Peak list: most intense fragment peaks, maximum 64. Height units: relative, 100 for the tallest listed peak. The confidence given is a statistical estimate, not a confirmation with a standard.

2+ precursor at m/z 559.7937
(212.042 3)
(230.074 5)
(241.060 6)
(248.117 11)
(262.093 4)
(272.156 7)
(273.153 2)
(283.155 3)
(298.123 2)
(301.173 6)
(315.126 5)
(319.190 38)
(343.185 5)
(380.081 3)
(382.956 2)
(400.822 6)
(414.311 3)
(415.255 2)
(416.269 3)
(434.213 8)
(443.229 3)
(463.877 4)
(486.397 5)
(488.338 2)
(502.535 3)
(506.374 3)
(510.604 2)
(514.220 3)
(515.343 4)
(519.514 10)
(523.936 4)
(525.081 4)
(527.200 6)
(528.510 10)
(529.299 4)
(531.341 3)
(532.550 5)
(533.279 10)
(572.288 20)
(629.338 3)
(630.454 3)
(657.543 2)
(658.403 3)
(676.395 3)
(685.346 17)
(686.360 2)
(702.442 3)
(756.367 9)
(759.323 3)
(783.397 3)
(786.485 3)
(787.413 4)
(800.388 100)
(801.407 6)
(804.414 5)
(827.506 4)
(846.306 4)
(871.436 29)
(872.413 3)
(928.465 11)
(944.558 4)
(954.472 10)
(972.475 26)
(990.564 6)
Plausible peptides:
1. [Carbamidomethyl]-TRQELDATK (prob. 65%)
Precursor neutral mass: 1117.573 Da
Peak assignments: 319.190 is y3 +ATK, 434.213 is y4 +D, 804.414 is y7 +QEL, 443.229 is b3 +[Carbamidomethyl]-TRQ, 572.288 is b4 +E, 685.346 is b5 +L, 343.185 is b5²⁺, 800.388 is b6 +D, 871.436 is b7 +A, 972.475 is b8 +T, 529.299 is y5-H2O, 787.413 is y7-NH3, 954.472 is b8-H2O, 415.255 is a3, 686.360 is b5 isotope

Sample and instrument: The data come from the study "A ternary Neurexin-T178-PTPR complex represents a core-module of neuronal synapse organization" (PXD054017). Organisms in this study: Mus musculus and Rattus norvegicus. Conditions of this sample: material: brain membrane fraction; treatment: affinity purification with anti-NRX1A; method: Orbitrap Elite, CID top10. enzyme=trypsin.